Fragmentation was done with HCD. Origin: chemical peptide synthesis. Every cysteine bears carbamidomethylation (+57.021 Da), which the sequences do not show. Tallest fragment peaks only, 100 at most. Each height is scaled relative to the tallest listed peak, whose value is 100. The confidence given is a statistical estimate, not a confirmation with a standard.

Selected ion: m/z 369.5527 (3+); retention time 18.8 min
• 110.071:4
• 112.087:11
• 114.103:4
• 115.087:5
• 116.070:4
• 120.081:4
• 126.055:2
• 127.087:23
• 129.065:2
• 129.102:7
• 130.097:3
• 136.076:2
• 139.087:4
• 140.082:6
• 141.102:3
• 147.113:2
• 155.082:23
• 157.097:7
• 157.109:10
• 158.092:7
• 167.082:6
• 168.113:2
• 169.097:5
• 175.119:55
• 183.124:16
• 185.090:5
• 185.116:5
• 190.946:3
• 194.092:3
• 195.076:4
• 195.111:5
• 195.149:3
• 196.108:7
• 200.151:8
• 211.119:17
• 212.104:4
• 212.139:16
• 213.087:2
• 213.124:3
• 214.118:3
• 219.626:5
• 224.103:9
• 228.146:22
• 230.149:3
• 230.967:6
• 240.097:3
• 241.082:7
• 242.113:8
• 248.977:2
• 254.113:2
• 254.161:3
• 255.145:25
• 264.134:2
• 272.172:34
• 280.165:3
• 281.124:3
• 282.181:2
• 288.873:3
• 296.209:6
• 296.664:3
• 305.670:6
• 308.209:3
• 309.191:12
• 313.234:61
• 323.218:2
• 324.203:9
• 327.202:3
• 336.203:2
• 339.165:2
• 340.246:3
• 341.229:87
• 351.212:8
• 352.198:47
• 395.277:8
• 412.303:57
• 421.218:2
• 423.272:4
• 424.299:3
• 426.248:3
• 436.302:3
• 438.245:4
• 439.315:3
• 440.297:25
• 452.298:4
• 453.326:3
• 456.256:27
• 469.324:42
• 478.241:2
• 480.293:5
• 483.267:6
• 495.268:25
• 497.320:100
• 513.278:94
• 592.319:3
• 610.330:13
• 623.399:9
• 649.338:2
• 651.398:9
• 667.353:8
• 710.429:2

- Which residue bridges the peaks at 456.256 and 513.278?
  The two peaks differ by 57.022; this matches glycine (G), residue mass 57.021.

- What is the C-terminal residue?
  That is arginine (R).

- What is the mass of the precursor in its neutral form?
  A neutral mass of 1105.636 Da follows from (m/z − 1.00728) × 3.

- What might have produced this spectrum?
  RALVGPGSPPR, probability 0.99

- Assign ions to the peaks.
  112.09 = Imm-R-NH3 | 127.09 = internal GP-CO | 129.10 = internal VG-CO | 155.08 = internal GP | 157.10 = internal VG | 157.11 = y1-H2O | 158.09 = y1-NH3 | 175.12 = y1 | 185.12 = y3^2 | 195.11 = internal PP | 200.15 = a2 | 211.12 = b2-NH3 | 212.10 = internal GPG | 212.14 = b4-NH3^2 | 219.63 = y4-H2O^2 | 224.10 = internal PGS-H2O | 228.15 = b2 | 242.11 = internal PGS | 254.16 = y2-H2O | 255.15 = y2-NH3 | 272.17 = y2 | 296.66 = y6-H2O^2 | 305.67 = y6^2 | 313.23 = a3 | 323.22 = b3-H2O | 324.20 = b3-NH3 | 339.17 = internal PGSP | 341.23 = b3 | 351.21 = y3-H2O | 352.20 = y3-NH3 | 412.30 = a4 | 423.27 = b4-NH3 | 438.25 = y4-H2O | 440.30 = b4 | 456.26 = y4 | 469.32 = a5 | 480.29 = b5-NH3 | 495.27 = y5-H2O | 497.32 = b5 | 513.28 = y5 | 592.32 = y6-H2O | 610.33 = y6 | 623.40 = a7 | 649.34 = y7-H2O | 651.40 = b7 | 667.35 = y7